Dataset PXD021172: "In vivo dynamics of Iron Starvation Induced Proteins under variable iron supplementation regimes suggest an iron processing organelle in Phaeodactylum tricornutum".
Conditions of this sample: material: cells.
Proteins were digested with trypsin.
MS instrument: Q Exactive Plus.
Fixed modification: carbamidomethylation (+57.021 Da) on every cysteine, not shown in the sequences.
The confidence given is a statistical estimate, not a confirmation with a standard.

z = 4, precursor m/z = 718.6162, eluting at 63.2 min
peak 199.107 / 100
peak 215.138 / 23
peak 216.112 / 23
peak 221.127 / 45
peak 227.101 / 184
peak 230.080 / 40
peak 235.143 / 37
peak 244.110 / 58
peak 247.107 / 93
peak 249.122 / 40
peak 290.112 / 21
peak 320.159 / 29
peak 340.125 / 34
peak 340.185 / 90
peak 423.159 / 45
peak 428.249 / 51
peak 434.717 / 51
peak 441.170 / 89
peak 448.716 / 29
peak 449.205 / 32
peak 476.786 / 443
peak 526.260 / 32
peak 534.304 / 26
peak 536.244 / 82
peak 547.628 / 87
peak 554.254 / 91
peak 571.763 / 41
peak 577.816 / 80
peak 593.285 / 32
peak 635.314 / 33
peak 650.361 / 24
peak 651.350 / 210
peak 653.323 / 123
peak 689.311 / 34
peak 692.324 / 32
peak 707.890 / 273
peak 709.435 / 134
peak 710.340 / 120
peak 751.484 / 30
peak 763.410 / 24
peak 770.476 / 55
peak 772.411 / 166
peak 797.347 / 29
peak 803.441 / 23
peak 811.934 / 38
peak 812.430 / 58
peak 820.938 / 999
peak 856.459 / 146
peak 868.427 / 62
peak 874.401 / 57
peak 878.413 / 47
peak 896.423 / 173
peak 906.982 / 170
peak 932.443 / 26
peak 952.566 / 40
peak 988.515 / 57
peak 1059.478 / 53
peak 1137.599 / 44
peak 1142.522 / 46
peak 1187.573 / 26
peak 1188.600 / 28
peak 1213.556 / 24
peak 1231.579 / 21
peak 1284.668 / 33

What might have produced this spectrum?
SDHTIVGWYTAPELFSDSRPGPVALR 99%

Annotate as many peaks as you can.
PE-CO internal 199.11 | TI internal 215.14 | GW-CO internal 216.11 | PE internal 227.10 | GW internal 244.11 | b3 340.13 | PEL internal 340.19 | b4-H2O 423.16 | b4 441.17 | b8 2+ 448.72 | y9 2+ 476.79 | a5 526.26 | y10 2+ 534.30 | b5-H2O 536.24 | y15 3+ 547.63 | b5 554.25 | b10-H2O 2+ 571.76 | y11 2+ 577.82 | b6-H2O 635.31 | y12 2+ 651.35 | b6 653.32 | PELFSD internal 689.31 | y13 2+ 707.89 | y7 709.44 | b7 710.34 | y14-H2O 2+ 763.41 | y14 2+ 772.41 | y15-H2O 2+ 811.93 | y15-NH3 2+ 812.43 | y15 2+ 820.94 | y16 2+ 856.46 | a8 868.43 | b8-H2O 878.41 | b8 896.42 | y17 2+ 906.98 | y9 952.57 | y18 2+ 988.52 | b9 1059.48 | y11-NH3 1137.60 | b10-H2O 1142.52 | b11-H2O 1213.56 | b11 1231.58 | y12-NH3 1284.67

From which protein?
MPN domain-containing protein (PTTT1_LOCUS38460, A0A8J9X525), residues 55 to 80.